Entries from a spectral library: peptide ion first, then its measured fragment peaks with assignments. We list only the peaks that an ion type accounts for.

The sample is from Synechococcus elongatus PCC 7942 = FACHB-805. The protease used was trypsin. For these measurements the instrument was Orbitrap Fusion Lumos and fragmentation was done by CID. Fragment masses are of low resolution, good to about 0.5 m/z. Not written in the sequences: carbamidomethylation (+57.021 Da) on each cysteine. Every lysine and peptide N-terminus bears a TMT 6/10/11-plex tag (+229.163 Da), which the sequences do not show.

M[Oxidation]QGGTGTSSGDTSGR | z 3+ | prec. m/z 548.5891
420.2 30 y4
474.4 100 b8-18^2
541.9 68 y12^2
542.6 74 p-18^3
592.2 84 y6
593.3 23 y6+i
679.3 68 y7
680.4 25 y7+i
720.4 23 b5
766.3 35 y8
Chance of being right: 99%